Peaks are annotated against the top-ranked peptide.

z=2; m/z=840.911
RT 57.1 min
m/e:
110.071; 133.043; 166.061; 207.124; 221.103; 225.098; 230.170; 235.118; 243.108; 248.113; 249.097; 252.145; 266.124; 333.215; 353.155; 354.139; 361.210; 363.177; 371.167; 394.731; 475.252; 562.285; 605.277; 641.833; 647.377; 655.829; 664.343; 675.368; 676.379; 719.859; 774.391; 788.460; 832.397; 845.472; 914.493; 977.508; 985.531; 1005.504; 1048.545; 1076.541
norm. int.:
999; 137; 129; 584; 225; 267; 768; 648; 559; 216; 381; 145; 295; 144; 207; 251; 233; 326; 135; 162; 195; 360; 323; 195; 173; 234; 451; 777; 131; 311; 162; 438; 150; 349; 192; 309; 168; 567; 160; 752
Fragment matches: 243.108 = y2 +HS; 371.167 = y3 +Q; 605.277 = y5 +PH; 361.210 = b1 +[TMT6plex]-M; 475.252 = b2 +N; 562.285 = b3 +S; 675.368 = b4 +L; 845.472 = b6 +LG; 1005.504 = b7 +C[Carbamidomethyl]; 1076.541 = b8 +A; 655.829 = b10^2 +PH; 719.859 = b11^2 +Q; 225.098 = y2-H2O; 353.155 = y3-H2O; 354.139 = y3-NH3; 333.215 = a1; 647.377 = a4; 977.508 = a7; 1048.545 = a8; 832.397 = precursor-NH3^2; 207.124 = int. PH-CO; 235.118 = int. PH; 266.124 = int. HQ; 363.177 = int. PHQ; 110.071 = imm. H; 133.043 = imm. C(cam); 230.170 = whole tag
Leading candidate: [TMT6plex]-MNSLLGC[Carbamidomethyl]APHQHS
Probability: 99%
Competing matches: none found
Elemental formula: C67[13C]4H114N21[15N]O21S2; Intensity explained: 77%; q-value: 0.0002; Neutral mass: 1679.807 Da; Order not shown by the fragments: L5-G6, P9-H10, H12-S13

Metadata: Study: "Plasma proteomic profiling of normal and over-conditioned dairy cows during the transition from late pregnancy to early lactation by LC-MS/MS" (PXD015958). The material is from Bos taurus. The study asks how the plasma proteome of dairy cows changes during the transition from late pregnancy to early lactation, and whether it differs between over-conditioned (high body condition score) and normal cows. Plasma from 5 cows per group at days -49, +7 and +21 relative to calving was measured by TMT 10plex quantitative proteomics, with a pooled internal standard in each plex. Sample conditions: strain: Holstein; material: blood plasma. The sample was digested using trypsin. Run on Q Exactive Plus.